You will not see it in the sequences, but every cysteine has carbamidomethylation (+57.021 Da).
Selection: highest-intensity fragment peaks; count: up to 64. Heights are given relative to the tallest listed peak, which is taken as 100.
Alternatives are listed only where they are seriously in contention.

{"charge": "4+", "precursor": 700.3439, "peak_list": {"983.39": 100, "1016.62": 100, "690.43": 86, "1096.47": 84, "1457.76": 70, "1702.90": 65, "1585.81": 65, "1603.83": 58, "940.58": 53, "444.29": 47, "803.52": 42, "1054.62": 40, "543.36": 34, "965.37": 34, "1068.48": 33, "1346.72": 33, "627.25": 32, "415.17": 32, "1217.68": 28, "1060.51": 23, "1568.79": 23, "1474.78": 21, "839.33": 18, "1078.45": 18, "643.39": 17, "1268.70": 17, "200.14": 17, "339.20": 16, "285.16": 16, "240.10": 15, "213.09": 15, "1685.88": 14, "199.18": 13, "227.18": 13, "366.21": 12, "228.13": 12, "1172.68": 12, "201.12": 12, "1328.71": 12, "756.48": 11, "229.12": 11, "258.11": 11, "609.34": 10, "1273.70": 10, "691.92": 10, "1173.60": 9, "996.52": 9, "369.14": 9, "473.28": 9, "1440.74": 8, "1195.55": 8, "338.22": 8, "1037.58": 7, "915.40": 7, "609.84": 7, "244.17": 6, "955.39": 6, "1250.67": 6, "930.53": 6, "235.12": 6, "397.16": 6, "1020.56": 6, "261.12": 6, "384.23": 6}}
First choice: YNHPDPDSGLVEQEYNHLFVGLVR
ID confidence: 99%
PTMs: none
Precursor mass error: +0.2 ppm
Share of listed intensity explained: 68%
Bonds covered: 14 of 23
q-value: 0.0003
From protein: Isopentenyl-diphosphate Delta-isomerase (idi, A0ABY3YUG7)
Location: 125-148
Taxon: Streptomyces rimosus
Assignments:
201.12,int VE-28
213.09,int PD
229.12,int VE
235.12,int HP
240.10,int EQ-18
258.11,int EQ
397.16,b3-18
415.17,b3
444.29,y4
543.36,y5
627.25,b5
690.43,y6
839.33,b7
940.58,y8
955.39,a9
965.37,b9-18
983.39,b9
1037.58,y9-17
1054.62,y9
1068.48,a10
1096.47,b10
1195.55,b11
1217.68,y10
1328.71,y11-18
1346.72,y11
1457.76,y12-17
1474.78,y12
1585.81,y13-18
1603.83,y13
1685.88,y14-17
1702.90,y14

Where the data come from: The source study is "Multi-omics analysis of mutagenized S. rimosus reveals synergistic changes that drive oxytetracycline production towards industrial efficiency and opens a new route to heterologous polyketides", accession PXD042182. The sample material stems from Streptomyces rimosus subsp. rimosus. Recorded for this sample: material: cells. Protease: trypsin. The instrument was Q Exactive HF. Where isotope peaks gave a fragment's charge, it was converted to its singly charged m/z.